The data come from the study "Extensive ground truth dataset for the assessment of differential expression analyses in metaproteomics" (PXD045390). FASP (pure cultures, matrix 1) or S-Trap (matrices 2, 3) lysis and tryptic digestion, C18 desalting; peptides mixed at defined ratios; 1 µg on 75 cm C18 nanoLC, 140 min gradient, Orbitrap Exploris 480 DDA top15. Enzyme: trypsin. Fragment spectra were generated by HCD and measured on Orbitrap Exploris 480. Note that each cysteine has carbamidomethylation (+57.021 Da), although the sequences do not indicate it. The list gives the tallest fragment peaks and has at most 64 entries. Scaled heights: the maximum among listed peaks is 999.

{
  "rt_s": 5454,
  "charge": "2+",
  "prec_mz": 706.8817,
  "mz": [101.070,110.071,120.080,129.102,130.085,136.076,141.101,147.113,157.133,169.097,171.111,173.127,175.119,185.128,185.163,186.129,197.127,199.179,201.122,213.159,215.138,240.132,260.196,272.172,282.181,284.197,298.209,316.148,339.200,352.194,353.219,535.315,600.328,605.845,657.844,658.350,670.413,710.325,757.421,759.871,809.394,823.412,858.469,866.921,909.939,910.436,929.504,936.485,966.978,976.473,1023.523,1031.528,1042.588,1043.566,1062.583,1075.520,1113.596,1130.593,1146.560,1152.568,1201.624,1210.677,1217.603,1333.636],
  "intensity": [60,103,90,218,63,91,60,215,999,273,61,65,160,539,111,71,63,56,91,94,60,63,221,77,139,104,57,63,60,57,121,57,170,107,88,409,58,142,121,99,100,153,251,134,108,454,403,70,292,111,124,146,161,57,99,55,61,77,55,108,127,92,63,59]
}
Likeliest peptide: AMPAIATVPESIGR
Confidence in the match: firm, 99%
Runners-up: nothing close
Monoisotopic mass: 1411.7493 Da
Precursor mass error: -0.3 ppm
Cleavages seen: 7 of 13
Measured neutral mass: 1411.749 Da
Order not fixed by the main ion series: A1-M2, P3-A4, P9-G13
Labelled peaks:
175.119,y1
605.845,y12++
658.350,y6
757.421,y7
858.469,y8
929.504,y9
1042.588,y10
1210.677,y12
Probably co-isolated: CTESLLFEMQR (2+), giving y5 710.325, y6 823.412, y8 1023.523, y9 1152.568